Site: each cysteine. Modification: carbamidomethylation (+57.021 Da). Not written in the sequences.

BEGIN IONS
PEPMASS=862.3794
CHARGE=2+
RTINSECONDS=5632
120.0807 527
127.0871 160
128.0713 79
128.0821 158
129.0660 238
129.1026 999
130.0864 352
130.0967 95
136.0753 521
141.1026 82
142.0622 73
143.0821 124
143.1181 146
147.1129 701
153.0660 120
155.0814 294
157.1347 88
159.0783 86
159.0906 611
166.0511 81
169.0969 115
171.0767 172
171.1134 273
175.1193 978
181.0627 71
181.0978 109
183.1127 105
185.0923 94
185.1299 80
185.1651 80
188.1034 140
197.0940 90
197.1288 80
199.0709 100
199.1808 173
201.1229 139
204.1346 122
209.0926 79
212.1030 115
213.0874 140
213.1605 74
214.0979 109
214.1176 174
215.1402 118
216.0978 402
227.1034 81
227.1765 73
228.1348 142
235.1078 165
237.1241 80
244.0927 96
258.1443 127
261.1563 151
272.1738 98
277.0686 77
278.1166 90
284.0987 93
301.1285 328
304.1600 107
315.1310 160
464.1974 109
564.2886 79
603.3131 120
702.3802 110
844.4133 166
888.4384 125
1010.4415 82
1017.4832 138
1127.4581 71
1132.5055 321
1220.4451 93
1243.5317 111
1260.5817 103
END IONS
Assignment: WNYQDEADVEAVER
Certainty: confident
Could also be: -
Modified residues: none | Theoretical neutral mass: 1722.7485 Da | Precursor mass error: -2.5 ppm | Share of listed intensity explained: 29% | Backbone bonds with an ion: 9 of 13 | Neutral mass: 1722.744 Da
Peak annotations: 175.12 -> y1, 304.16 -> y2, 603.31 -> y5, 702.38 -> y6, 888.44 -> y8, 1017.48 -> y9, 1132.51 -> y10, 1260.58 -> y11, 301.13 -> b2, 464.20 -> b3, 1243.53 -> y11-NH3, 284.10 -> b2-NH3, 136.08 -> immonium Y, 159.09 -> immonium W

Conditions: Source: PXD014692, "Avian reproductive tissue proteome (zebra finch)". Organism: Taeniopygia guttata. Sample details: run type: fraction series; extract: RIPA buffer protein extract, SDS-PAGE in-gel tryptic digest. Digest: trypsin. For these measurements the instrument was Q Exactive and fragmentation was done by HCD.